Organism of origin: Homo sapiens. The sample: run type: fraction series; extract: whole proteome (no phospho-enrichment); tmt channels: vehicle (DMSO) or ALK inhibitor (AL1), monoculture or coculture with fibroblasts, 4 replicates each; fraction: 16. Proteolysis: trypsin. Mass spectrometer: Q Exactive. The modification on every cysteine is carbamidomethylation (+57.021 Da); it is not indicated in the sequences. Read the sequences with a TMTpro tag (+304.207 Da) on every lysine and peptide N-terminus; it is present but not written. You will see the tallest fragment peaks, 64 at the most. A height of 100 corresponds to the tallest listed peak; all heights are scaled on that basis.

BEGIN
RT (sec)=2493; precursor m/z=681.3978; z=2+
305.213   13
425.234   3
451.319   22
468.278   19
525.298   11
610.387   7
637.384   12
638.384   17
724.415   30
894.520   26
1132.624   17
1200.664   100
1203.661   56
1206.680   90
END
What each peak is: y(1) +K (451.319) | y(3) +GE (637.384) | y(4) +S (724.415) | y(6) +GI (894.520) | b(1) +Y (468.278) | b(2) +G (525.298) | b(3) +I (638.384) | a(3) (610.387) | tag ion (305.213)
Peptide: YGISGEK, 0.99
Molecular formula: C49[13C]14H102N10[15N]4O18
Calculated monoisotopic mass: 1360.7848 Da
Intensity explained: 37%
Bond coverage: 5 of 6
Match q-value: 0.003
Protein: Chloride channel CLIC-like protein 1 (CLCC1, Q96S66)
Residues: 46-52
Organism: Homo sapiens
Residues the ladder does not order: G5-E6